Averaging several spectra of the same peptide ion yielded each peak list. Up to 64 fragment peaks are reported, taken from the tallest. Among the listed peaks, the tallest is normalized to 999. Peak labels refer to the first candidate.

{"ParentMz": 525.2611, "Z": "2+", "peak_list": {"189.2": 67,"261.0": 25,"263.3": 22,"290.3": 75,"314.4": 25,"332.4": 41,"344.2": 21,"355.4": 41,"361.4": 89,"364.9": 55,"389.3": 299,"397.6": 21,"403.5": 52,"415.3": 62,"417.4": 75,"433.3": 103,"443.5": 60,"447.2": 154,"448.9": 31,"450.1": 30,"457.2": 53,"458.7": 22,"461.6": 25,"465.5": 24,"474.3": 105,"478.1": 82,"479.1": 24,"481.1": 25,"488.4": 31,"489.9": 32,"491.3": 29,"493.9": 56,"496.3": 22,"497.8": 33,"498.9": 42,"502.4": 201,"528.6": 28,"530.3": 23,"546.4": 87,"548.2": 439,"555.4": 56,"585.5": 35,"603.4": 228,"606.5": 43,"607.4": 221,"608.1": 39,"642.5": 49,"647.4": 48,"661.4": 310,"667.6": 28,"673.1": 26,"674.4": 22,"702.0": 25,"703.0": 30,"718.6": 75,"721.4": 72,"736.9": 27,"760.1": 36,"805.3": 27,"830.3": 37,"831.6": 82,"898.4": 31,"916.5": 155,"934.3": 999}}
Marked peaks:
- y3 +SEP, 332.4
- y4 +D, 447.2
- y5 +T, 548.2
- y6 +I, 661.4
- y8 +AV, 831.6
- b3 +AFA, 290.3
- b4 +V, 389.3
- b5 +I, 502.4
- b6 +T, 603.4
- b7 +D, 718.6
- b9 +SE, 934.3
- y5-H2O, 530.3
- b6-H2O, 585.5
- b9-H2O, 916.5
- a4, 361.4
- a5, 474.3
Call: AFAVITDSEP
Assignment confidence: 99%
Runners-up: none found
PTMs: none
Elemental formula: C47H72N10O17
Theoretical neutral mass: 1048.5077 Da
Matched intensity: 61%
Backbone bonds with an ion: 7 of 9
Species: Schizosaccharomyces pombe
Residues the ladder does not order: A1-F2, S8-E9

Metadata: Taxon: Schizosaccharomyces pombe. Fragmentation by CID. Fragment m/z values are accurate only to about 0.5.